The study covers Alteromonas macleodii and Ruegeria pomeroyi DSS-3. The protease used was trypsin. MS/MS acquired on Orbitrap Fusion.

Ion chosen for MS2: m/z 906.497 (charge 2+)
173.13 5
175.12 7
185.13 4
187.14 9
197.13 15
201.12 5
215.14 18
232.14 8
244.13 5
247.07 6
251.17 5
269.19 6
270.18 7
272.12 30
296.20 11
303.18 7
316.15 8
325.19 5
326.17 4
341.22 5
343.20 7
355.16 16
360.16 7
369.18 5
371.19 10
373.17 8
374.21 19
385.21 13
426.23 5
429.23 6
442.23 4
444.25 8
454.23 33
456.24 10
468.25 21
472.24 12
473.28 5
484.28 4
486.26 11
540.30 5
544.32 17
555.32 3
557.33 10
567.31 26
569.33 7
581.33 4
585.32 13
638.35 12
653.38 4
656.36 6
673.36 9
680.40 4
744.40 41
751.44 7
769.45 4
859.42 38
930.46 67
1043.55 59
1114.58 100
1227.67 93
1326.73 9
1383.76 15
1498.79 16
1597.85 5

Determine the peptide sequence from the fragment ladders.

At charge 2+, a precursor m/z of 906.497 gives a neutral mass of 1810.979 Da.

y ladder from the C-terminus, baseline water + proton = 19.018:
y1 175.12: +156.10 = R
y2 232.14: +57.02 = G
y3 303.18: +71.04 = A
y4 374.21: +71.03 = A
y5 473.28: +99.07 = V
y6 544.32: +71.04 = A
y7 673.36: +129.04 = E
y8 744.40: +71.04 = A
y9 859.42: +115.02 = D
y10 930.46: +71.04 = A
y11 1043.55: +113.09 = L/I
y12 1114.58: +71.03 = A
y13 1227.67: +113.09 = L/I
y14 1326.73: +99.06 = V
y15 1383.76: +57.03 = G
y16 1498.79: +115.03 = D
y17 1597.85: +99.06 = V
From the final y ion to the whole peptide (MH+): 214.14 = a gap, perhaps L/I + T

b ions, from the N-terminus, starting at a proton (1.007):
b2 215.14: +214.13 = a gap, perhaps L/I + T
b4 429.23: +214.09 = a gap, perhaps D + V
b5 486.26: +57.03 = G
b6 585.32: +99.06 = V
b8 769.45: +184.13 = a gap, perhaps A + L/I

These singly charged ions give only part of the sequence: <214.13>VDGVLALADAEAVAAGR. Leu and Ile weigh the same, so both are written L.

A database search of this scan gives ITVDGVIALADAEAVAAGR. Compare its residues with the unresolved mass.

214.13: IT, 214.132 by calculation
Whole peptide: calculated 1810.979 Da, measured 1810.979.

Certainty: 99%
Peak assignments:
173.13 int(TV-28)
175.12 y1
185.13 int(IA)
187.14 a2
197.13 b2-18
201.12 int(TV)
215.14 b2
232.14 y2
270.18 int(GVI)
272.12 int(VDG)
296.20 b3-18
303.18 y3
316.15 int(TVD)
341.22 int(GVIA)
371.19 int(VDGV)
373.17 int(TVDG)
374.21 y4
385.21 int(DGVI)
429.23 b4
468.25 b5-18
473.28 y5
486.26 b5
544.32 y6
557.33 a6
567.31 b6-18
585.32 b6
673.36 y7
680.40 b7-18
744.40 y8
751.44 b8-18
769.45 b8
859.42 y9
930.46 y10
1043.55 y11
1114.58 y12
1227.67 y13
1326.73 y14
1383.76 y15
1498.79 y16
1597.85 y17